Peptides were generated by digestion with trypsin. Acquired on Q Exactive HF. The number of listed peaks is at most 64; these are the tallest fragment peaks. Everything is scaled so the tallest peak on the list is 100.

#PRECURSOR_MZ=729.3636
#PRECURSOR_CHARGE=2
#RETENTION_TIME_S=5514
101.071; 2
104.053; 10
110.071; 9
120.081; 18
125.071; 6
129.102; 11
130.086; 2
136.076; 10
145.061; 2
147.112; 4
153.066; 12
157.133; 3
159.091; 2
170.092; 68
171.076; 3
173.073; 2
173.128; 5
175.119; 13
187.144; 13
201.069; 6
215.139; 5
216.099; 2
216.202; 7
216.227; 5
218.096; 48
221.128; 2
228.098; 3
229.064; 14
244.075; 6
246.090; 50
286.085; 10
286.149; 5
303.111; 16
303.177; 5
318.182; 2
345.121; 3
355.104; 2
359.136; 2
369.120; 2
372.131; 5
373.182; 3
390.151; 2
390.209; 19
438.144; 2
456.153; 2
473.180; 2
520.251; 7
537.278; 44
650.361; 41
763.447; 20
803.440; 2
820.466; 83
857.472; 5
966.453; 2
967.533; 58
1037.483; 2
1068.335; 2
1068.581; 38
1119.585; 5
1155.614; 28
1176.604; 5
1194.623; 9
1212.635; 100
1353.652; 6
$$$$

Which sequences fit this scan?
1) NMGSTFGLIFSQR 99%

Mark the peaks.
m/z 175.12: y1 +R
m/z 303.18: y2 +Q
m/z 390.21: y3 +S
m/z 537.28: y4 +F
m/z 650.36: y5 +I
m/z 763.45: y6 +L
m/z 820.47: y7 +G
m/z 967.53: y8 +F
m/z 1068.58: y9 +T
m/z 1155.61: y10 +S
m/z 1212.64: y11 +G
m/z 246.09: b2 +NM
m/z 303.11: b3 +G
m/z 286.15: y2-NH3
m/z 373.18: y3-NH3
m/z 520.25: y4-NH3
m/z 803.44: y7-NH3
m/z 1194.62: y11-H2O
m/z 229.06: b2-NH3
m/z 286.09: b3-NH3
m/z 372.13: b4-H2O
m/z 473.18: b5-H2O
m/z 218.10: a2
m/z 145.06: internal GS
m/z 216.10: internal SQ
m/z 318.18: internal FGL
m/z 101.07: imm(Q)
m/z 104.05: imm(M)
m/z 120.08: imm(F)